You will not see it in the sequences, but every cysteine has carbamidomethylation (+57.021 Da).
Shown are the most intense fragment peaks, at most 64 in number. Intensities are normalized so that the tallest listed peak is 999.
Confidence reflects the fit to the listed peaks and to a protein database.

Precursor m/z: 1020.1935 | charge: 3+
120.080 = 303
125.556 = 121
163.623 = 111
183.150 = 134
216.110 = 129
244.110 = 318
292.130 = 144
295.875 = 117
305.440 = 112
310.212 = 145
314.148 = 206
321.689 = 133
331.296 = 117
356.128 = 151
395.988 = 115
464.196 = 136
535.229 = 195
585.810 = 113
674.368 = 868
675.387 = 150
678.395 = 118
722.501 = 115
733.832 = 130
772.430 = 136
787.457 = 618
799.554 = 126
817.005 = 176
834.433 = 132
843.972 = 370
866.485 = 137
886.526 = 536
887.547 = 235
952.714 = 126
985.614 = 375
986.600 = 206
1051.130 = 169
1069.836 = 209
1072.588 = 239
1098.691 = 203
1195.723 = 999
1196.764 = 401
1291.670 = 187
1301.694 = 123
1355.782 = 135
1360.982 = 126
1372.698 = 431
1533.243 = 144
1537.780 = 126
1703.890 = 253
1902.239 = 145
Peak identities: F immonium at 120.080, a2 at 216.110, b2 at 244.110, YQ internal at 292.130, PLV internal at 310.212, AQN internal at 314.148, b4 at 535.229, y6 at 674.368, y12²⁺ at 678.395, y7 at 787.457, y15²⁺ at 843.972, y8 at 886.526, y10 at 1098.691, y11 at 1195.723, y12 at 1355.782
Candidate peptides:
1) GWYQKPIAQNN(+0.98)APSFCPLVVLPSLTEK (confidence 35%)
2) GWYQKPIAQN(+0.98)NAPSFCPLVVLPSLTEK (confidence 30%)
3) GWYQKPIAQ(+0.98)NNAPSFCPLVVLPSLTEK (confidence 20%)
Too few site-determining ions to place the modification firmly.
Source protein: Thyroglobulin (TG, P01266); Location: 2061-2087; Observed mass: 3057.559 Da

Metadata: The material is from Homo sapiens. Fragmentation = HCD.